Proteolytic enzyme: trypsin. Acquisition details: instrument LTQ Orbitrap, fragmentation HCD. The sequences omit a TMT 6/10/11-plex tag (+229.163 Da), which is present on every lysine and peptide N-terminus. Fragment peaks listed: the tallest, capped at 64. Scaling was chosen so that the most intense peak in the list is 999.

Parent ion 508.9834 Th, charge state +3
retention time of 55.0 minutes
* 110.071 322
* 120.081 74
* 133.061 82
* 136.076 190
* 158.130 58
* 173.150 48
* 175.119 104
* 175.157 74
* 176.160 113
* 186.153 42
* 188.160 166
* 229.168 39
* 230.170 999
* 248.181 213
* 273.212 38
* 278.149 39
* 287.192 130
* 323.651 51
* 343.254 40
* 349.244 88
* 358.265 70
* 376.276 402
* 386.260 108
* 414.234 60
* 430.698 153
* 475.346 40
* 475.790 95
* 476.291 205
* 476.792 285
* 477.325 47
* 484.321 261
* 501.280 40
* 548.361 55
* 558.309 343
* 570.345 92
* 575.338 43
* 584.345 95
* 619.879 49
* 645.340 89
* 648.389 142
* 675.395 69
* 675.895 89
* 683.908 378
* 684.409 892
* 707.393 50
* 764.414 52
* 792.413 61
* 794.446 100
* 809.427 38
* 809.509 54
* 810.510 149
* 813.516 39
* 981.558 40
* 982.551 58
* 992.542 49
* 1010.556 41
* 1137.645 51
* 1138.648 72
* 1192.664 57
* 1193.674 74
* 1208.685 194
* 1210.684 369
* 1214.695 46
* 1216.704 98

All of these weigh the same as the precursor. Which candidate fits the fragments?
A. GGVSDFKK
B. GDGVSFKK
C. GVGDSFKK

It's C: GVGDSFKK.

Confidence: 0.99
Ions assigned: immonium F 120.08; intact tag 230.17; b1+ 287.19; a2+ 358.27; y1+ 376.28; b2+ 386.26; y4++ 484.32; b4+ 558.31; y6++ 570.35; b7++ 575.34; y7++ 619.88; b5+ 645.34; a6+ 764.41; b6+ 792.41